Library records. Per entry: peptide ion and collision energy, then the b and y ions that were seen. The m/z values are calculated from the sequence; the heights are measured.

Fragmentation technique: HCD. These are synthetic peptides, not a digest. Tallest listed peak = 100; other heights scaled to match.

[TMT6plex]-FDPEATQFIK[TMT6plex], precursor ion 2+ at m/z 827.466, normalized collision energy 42
376.276(41) y1
377.239(25) b1
489.360(15) y2
492.266(100) b2
589.318(2) b3
636.428(10) y3
718.361(11) b4
764.487(4) y4
789.398(6) b5
865.534(4) y5
890.446(4) b6
936.572(3) y6
1018.504(5) b7
1162.667(7) y8
1165.573(2) b8

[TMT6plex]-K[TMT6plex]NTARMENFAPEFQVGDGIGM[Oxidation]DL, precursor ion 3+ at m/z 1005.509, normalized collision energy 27
247.129(11) y2
394.164(15) y3
451.186(28) y4
515.332(3) b5++
564.270(6) y5
580.852(1) b6++
587.428(3) b1
621.291(15) y6
645.374(8) b7++
702.395(11) b8++
736.318(3) y7
775.929(25) b9++
793.340(23) y8
811.448(100) b10++
859.974(3) b11++
892.408(11) y9
924.496(34) b12++
998.030(26) b13++
1020.467(2) y10
1062.059(53) b14++
1111.593(35) b15++
1140.104(8) b16++
1167.535(1) y11
1197.617(23) b17++
1226.128(16) b18++
1282.670(13) b19++
1311.181(3) b20++
1393.630(5) y13

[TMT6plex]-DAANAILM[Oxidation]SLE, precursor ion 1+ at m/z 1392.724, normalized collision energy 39
345.197(29) b1
416.234(25) b2
487.271(29) b3
601.314(88) b4
672.351(100) b5
785.435(43) b6
898.520(16) b7

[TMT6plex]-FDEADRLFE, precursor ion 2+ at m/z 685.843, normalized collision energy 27
148.060(11) y1
295.129(24) y2
377.239(11) b1
482.240(50) b6++
492.266(73) b2
538.782(13) b7++
564.314(76) y4
612.317(68) b8++
692.345(14) b4
750.378(34) y6
807.372(100) b5
879.421(82) y7
994.448(28) y8

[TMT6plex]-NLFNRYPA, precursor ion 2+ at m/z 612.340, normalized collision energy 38
187.108(72) y2
344.213(35) b1
350.171(10) y3
437.758(100) b5++
457.297(45) b2
506.272(6) y4
519.290(16) b6++
567.817(6) b7++
604.366(40) b3
620.315(7) y5
718.409(20) b4
767.383(14) y6
874.510(3) b5
880.468(17) y7

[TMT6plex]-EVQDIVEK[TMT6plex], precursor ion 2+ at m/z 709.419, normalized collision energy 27
359.213(49) b1
376.276(50) y1
458.281(32) b2
505.318(32) y2
586.340(20) b3
604.387(29) y3
701.367(100) b4
717.471(79) y4
814.451(21) b5
832.498(17) y5
913.519(18) b6
960.556(20) y6
1042.562(18) b7
1059.625(18) y7

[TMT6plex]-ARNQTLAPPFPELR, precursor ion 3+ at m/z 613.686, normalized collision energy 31
175.119(22) y1
229.158(3) b2++
257.653(1) y4++
286.179(6) b3++
288.203(82) y2
331.187(1) y5++
350.209(5) b4++
379.713(9) y6++
400.732(18) b5++
428.240(88) y7++
457.274(40) b6++
463.758(2) y8++
492.793(100) b7++
514.298(15) y4
541.319(31) b8++
570.824(2) y10++
589.846(7) b9++
661.367(6) y5
663.380(52) b10++
711.906(1) b11++
758.420(47) y6
776.428(95) b12++
800.458(4) b5
832.970(11) b13++
855.472(85) y7
913.542(11) b6
926.509(22) y8
984.579(62) b7
1039.594(8) y9
1140.641(4) y10
1268.700(1) y11
1325.753(4) b10

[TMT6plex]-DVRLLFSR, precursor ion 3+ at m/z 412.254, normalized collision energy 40
175.119(52) y1
262.151(15) y2
300.687(26) b3++
345.197(100) b1
357.229(7) b4++
396.248(4) y6++
409.219(38) y3
413.771(8) b5++
444.266(20) b2
445.782(64) y7++
487.305(2) b6++
522.303(37) y4
530.821(2) b7++
635.388(35) y5
713.451(2) b4

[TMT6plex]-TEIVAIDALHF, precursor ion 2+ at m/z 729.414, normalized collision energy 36
166.086(1) y1
303.145(85) y2
331.218(7) b1
416.229(6) y3
460.260(32) b2
487.266(6) y4
573.345(54) b3
602.293(3) y5
646.874(3) b10++
672.413(86) b4
743.450(100) b5
786.414(1) y7
856.534(29) b6
885.483(1) y8
971.561(100) b7
1042.598(76) b8
1155.682(22) b9

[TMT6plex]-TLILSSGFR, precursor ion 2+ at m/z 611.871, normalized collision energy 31
175.119(97) y1
322.187(5) y2
331.218(70) b1
379.209(8) y3
444.302(77) b2
466.241(12) y4
553.273(26) y5
557.386(100) b3